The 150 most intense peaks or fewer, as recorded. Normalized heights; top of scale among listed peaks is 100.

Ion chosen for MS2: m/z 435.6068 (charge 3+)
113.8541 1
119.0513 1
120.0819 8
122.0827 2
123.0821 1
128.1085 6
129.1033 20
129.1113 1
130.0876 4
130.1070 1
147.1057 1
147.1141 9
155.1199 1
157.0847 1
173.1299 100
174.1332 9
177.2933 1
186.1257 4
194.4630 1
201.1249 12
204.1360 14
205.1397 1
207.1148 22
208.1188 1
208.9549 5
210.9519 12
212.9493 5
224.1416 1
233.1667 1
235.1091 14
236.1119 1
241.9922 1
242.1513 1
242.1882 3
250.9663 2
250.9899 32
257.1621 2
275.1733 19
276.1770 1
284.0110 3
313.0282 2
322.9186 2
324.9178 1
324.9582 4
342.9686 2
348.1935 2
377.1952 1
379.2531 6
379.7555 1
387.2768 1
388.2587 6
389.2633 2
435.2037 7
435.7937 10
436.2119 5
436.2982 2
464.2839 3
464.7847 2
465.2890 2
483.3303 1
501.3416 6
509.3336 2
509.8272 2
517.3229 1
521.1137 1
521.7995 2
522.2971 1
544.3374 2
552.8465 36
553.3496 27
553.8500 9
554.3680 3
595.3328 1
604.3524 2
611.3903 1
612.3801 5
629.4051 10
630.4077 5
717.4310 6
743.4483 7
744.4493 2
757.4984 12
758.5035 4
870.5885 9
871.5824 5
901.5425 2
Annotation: 147.1141 = y1; 204.1360 = y2; 275.1733 = y3; 388.2587 = y4; 501.3416 = y5; 629.4051 = y6; 757.4984 = y7; 379.2531 = y7^2+; 870.5885 = y8; 509.3336 = y9^2+; 552.8465 = y10^2+; 201.1249 = b2; 129.1033 = y1-18; 130.0876 = y1-17; 186.1257 = y2-18; 257.1621 = y3-18; 612.3801 = y6-17; 544.3374 = y10-17^2+; 173.1299 = a2; 207.1148 = internal SF-28; 235.1091 = internal SF; 242.1513 = internal QL; 242.1882 = internal LK; 348.1935 = internal ISF; 483.3303 = internal LKQL; 120.0819 = immonium F; 130.1070 = y1-18 isotope; 174.1332 = a2 isotope; 205.1397 = y2 isotope; 208.1188 = internal SF-28 isotope; 236.1119 = internal SF isotope; 276.1770 = y3 isotope; 379.7555 = y7^2+ isotope; 389.2633 = y4 isotope; 553.3496 = y10^2+ isotope; 553.8500 = y10^2+ 2nd isotope; 630.4077 = y6 isotope; 758.5035 = y7 isotope
Sequence: SISFLKQLIAGK (0.99)
Mods: none | Monoisotopic mass: 1303.7864 Da | Matched intensity: 71% | Bonds covered: 10 of 11 | Protein match: Ubiquitin-like protein 7 (UBL7, Q96S82) | Residues: 39-50 | Order not fixed by the main ion series: S1-I2

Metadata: Sample origin: Homo sapiens. Peptides were fragmented with HCD.